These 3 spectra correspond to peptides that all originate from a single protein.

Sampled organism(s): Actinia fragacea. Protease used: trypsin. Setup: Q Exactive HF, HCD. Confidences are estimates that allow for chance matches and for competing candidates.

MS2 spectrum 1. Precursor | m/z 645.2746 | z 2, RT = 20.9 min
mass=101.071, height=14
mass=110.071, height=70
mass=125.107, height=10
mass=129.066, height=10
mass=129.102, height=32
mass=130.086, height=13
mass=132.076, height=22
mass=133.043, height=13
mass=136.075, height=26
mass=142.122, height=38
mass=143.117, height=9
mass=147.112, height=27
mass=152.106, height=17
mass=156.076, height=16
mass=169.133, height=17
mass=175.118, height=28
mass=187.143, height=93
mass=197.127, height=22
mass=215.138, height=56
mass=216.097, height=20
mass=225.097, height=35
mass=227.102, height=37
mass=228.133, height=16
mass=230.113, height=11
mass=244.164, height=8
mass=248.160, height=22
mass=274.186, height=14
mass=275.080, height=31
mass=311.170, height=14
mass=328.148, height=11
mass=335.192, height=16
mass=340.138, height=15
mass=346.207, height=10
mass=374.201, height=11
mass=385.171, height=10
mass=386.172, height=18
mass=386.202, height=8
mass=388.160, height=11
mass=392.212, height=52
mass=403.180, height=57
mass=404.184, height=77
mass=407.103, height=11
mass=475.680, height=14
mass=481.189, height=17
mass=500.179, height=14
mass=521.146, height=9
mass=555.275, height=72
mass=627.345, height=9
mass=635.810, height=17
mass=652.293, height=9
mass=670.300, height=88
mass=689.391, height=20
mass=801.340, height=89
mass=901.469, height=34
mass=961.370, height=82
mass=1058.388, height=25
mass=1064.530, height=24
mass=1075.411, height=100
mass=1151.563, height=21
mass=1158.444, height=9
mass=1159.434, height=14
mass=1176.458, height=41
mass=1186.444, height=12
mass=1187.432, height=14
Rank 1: LTNC(+57.02)MN(+0.98)YGSTK - 99%
Peak assignments: y1 147.112, y2 248.160, y3 335.192, y4 392.212, y5 555.275, y6 670.300, y7 801.340, y8 961.370, y8²⁺ 481.189, y9 1075.411, y10 1176.458, b2 215.138, y1-H2O 129.102, y1-NH3 130.086, y4-H2O 374.201, y6-H2O 652.293, y9-NH3 1058.388, y10-H2O 1158.444, y10-NH3 1159.434, b2-H2O 197.127, b3-H2O 311.170, a2 187.143, internal TN 216.097, internal NC(+57.02) 275.080, internal C(+57.02)MN(+0.98) 407.103, internal NC(+57.02)MN(+0.98) 521.146, C(cam) immonium 133.043, Y immonium 136.075

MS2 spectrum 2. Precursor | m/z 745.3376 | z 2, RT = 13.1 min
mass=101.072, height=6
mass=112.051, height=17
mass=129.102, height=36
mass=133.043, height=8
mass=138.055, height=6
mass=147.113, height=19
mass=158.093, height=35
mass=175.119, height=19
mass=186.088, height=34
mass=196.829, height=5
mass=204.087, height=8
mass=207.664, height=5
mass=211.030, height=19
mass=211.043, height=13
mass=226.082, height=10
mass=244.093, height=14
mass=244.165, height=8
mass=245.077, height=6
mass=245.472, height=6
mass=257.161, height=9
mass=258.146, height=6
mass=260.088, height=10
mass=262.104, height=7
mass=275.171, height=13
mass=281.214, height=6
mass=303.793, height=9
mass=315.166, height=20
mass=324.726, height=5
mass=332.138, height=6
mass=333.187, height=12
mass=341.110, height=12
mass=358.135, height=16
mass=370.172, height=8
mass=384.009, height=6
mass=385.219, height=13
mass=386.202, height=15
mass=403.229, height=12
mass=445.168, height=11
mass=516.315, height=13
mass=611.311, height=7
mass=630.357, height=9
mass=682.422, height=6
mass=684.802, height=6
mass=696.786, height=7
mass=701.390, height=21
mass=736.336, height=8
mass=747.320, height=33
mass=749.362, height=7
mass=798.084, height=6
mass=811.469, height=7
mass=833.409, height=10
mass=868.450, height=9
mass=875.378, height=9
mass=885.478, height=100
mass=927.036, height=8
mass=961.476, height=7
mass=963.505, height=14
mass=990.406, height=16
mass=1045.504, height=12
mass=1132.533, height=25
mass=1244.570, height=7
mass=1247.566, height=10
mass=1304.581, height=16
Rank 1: NAGDSC(+57.02)PSGQIQQK - 99%
Peak assignments: y1 147.113, y2 275.171, y3 403.229, y4 516.315, y6 701.390, y8 885.478, y9 1045.504, y10 1132.533, y11 1247.566, y12 1304.581, b2 186.088, b4 358.135, b5 445.168, y1-H2O 129.102, y2-H2O 257.161, y2-NH3 258.146, y3-H2O 385.219, y3-NH3 386.202, y8-NH3 868.450, b3-NH3 226.082, b4-NH3 341.110, a2 158.093, precursor-H2O²⁺ 736.336, internal AGD 244.093, internal GDS 260.088, internal PSGQ 370.172, internal PSGQIQ 611.311, Q immonium 101.072, C(cam) immonium 133.043

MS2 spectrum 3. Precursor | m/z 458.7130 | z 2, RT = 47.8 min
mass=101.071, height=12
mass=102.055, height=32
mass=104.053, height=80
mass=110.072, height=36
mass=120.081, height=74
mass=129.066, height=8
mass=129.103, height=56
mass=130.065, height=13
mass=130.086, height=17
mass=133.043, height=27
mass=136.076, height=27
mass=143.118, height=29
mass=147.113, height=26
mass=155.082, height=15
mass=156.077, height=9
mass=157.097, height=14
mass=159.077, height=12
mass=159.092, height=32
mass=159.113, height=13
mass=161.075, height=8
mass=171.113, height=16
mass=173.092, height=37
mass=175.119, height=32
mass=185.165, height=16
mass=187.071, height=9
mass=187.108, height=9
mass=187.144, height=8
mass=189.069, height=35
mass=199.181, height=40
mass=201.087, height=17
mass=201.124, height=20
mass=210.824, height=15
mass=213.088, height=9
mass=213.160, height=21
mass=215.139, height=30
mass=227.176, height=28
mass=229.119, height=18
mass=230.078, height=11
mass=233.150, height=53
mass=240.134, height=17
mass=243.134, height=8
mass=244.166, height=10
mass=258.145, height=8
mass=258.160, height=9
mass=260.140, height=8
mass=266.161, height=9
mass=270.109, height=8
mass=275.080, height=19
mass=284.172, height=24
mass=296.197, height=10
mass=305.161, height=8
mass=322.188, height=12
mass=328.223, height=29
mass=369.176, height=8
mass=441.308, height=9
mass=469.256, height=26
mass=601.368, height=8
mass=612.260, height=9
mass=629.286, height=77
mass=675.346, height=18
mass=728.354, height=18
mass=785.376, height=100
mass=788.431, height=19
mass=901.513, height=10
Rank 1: MGVC(+57.02)FFR - 99%
Peak assignments: y1 175.119, y2 322.188, y3 469.256, y4 629.286, y5 728.354, y6 785.376, b2 189.069, y2-NH3 305.161, y4-NH3 612.260, a2 161.075, a3 260.140, M immonium 104.053, F immonium 120.081, C(cam) immonium 133.043

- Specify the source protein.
  Sushi, von Willebrand factor type A, EGF and pentraxin domain-containing protein 1-like (LOC116291843, A0A6P8HQJ2, Actinia tenebrosa).

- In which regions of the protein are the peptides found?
  MGVCFFR (179-185), LTNCMNYGSTK (730-740), NAGDSCPSGQIQQK (781-794).

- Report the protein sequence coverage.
  The peptides cover 32 of the 1027 residues, i.e. 3%.